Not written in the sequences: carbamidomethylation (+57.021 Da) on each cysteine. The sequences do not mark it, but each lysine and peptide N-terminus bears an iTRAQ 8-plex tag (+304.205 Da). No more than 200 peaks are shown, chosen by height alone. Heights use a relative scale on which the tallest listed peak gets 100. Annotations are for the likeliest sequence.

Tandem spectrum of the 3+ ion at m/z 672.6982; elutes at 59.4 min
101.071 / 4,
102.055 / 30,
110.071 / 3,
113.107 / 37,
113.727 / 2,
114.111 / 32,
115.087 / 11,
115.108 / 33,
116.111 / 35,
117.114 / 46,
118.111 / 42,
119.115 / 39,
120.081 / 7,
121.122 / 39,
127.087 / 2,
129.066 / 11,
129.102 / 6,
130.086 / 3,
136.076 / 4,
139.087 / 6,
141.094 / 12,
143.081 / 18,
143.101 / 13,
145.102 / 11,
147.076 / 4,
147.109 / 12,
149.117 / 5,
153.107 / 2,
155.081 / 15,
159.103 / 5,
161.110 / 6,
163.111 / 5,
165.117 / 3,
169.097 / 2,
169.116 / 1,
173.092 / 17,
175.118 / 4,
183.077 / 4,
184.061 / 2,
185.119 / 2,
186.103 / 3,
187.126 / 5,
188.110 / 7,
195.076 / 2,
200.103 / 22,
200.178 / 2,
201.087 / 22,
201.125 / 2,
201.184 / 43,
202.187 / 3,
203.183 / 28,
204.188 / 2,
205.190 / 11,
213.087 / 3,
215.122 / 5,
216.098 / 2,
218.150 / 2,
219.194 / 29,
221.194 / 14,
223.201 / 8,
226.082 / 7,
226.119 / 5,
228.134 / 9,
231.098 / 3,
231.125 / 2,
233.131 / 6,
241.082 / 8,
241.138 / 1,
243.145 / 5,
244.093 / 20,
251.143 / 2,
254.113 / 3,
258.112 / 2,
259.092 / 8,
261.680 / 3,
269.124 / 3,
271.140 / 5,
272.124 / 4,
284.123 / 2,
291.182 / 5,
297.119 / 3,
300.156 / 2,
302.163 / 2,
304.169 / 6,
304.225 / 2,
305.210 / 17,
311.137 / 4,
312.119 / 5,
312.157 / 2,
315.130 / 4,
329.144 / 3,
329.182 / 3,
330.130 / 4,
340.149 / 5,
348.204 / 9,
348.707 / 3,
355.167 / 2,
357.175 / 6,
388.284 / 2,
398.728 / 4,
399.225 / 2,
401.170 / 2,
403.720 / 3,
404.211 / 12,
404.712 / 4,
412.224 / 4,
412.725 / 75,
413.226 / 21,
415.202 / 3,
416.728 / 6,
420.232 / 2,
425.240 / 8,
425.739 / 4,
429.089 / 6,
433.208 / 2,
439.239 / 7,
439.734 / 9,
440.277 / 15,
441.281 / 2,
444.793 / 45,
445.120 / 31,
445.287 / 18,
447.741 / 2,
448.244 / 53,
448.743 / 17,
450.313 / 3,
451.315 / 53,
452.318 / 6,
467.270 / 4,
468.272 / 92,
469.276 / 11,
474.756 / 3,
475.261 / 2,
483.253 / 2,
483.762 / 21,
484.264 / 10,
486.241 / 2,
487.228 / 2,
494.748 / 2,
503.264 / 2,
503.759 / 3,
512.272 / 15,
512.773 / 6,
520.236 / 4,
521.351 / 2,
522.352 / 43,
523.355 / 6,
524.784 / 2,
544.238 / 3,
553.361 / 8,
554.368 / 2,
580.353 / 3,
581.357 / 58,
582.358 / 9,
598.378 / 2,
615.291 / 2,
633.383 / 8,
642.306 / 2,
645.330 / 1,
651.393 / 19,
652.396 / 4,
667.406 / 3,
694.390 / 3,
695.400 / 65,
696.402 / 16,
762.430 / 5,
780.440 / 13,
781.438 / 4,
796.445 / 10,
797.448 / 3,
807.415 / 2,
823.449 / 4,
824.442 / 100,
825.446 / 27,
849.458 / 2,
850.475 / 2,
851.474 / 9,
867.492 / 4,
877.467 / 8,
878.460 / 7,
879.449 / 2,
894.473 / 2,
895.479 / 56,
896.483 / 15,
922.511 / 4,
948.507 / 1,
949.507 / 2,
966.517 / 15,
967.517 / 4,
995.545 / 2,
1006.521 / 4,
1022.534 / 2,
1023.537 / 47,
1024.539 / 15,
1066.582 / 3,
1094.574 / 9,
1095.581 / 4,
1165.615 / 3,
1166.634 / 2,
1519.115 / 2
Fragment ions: internal AG-CO at 101.071, E immonium at 102.055, tag reporter at 113.107, tag reporter at 114.111, internal AA-CO at 115.087, tag reporter at 115.108, tag reporter at 116.111, tag reporter at 117.114, tag reporter at 118.111, tag reporter at 119.115, tag reporter at 121.122, internal AG at 129.066, Y immonium at 136.076, internal AA at 143.081, internal EA-CO at 173.092, internal EA-H2O at 183.077, internal AAG at 200.103, internal EA at 201.087, internal NE-CO at 216.098, internal NE-H2O at 226.082, internal LN at 228.134, internal EE-CO at 231.098, internal EE-H2O at 241.082, internal NE at 244.093, internal EAA-H2O at 254.113, internal EE at 259.092, y2^2 at 261.680, internal AAGA at 271.140, internal EAA at 272.124, internal NEA-H2O at 297.119, cleaved tag at 305.210, internal AEE-H2O at 312.119, internal NEA at 315.130, internal EAAG at 329.144, internal AEE at 330.130, internal LNE at 357.175, internal AAEE at 401.170, a1 at 440.277, a1 iso1 at 441.281, y1 at 451.315, y1 iso1 at 452.318, b1 at 468.272, b1 iso1 at 469.276, y2 at 522.352, y2 iso1 at 523.355, a2 at 553.361, a2 iso1 at 554.368, b2 at 581.357, b2 iso1 at 582.358, y3-H2O at 633.383, y3 at 651.393, y3 iso1 at 652.396, a3 at 667.406, b3 at 695.400, b3 iso1 at 696.402, y4-H2O at 762.430, y4 at 780.440, y4 iso1 at 781.438, a4 at 796.445, a4 iso1 at 797.448, b4-NH3 at 807.415, b4 at 824.442, b4 iso1 at 825.446, y5 at 851.474, a5 at 867.492, b5-H2O at 877.467, b5-H2O iso1 at 878.460, b5-H2O iso2 at 879.449, b5 at 895.479, b5 iso1 at 896.483, y6 at 922.511, b6-H2O at 948.507, b6-H2O iso1 at 949.507, b6 at 966.517, b6 iso1 at 967.517, a7 at 995.545, b7 at 1023.537, b7 iso1 at 1024.539, a8 at 1066.582, b8 at 1094.574, b8 iso1 at 1095.581, b9 at 1165.615, b9 iso1 at 1166.634
Ranked matches:
* YLNEAAGAAAEEAK (secure)
Chemical formula: C74[13C]14H142N22[15N]2O29; Monoisotopic mass: 2015.0785 Da; Cleavages seen: 13 of 13; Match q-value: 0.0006; Residues whose order the peaks leave open: none

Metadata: Sampled organism(s): Rattus rattus. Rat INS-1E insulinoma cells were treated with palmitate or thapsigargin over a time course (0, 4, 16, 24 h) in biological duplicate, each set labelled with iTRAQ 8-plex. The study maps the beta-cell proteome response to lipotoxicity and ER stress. Conditions of this sample: material: INS-1E insulinoma cells; strain: INS-1E. The protease here was trypsin. The mass spectrometer used was LTQ Orbitrap Velos, with HCD as the fragmentation method.